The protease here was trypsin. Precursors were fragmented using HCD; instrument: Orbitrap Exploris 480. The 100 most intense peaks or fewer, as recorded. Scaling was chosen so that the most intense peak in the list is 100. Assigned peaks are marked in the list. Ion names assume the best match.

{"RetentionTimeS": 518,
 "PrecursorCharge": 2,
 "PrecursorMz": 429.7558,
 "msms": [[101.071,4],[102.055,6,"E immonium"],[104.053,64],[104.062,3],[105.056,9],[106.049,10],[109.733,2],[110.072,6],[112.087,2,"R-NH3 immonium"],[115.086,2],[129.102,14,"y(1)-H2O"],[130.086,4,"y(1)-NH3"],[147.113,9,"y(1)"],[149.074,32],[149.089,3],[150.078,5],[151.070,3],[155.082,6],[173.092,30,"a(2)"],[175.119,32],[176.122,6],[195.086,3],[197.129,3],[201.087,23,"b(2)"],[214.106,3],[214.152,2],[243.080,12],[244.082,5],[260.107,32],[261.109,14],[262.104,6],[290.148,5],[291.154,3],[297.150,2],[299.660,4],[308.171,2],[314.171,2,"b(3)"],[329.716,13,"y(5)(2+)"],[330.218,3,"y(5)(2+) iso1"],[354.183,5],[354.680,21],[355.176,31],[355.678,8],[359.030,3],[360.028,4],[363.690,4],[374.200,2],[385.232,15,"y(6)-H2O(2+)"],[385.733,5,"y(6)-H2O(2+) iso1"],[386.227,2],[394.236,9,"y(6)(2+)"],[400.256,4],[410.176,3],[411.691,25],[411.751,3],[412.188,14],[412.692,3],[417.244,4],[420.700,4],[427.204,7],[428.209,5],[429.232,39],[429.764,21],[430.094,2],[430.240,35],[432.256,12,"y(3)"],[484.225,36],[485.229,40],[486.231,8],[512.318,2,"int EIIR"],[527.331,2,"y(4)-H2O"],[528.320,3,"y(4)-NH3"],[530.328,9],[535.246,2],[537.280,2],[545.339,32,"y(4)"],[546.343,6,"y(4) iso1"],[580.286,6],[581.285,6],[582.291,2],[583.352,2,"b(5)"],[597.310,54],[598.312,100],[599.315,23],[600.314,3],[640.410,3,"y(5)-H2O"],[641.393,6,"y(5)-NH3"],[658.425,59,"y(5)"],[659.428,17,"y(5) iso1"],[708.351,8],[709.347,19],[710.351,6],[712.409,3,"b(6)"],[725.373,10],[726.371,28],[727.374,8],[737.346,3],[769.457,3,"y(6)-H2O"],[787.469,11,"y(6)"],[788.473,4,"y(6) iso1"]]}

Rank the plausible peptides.
AEIIREK, 99%
Likely interfering peptide: MQLGHDR (2+, m/z 428.71): 175.119 y(1), 260.107 b(2), 290.148 y(2), 427.204 y(3), 484.225 y(4), 597.310 y(5), 725.373 y(6)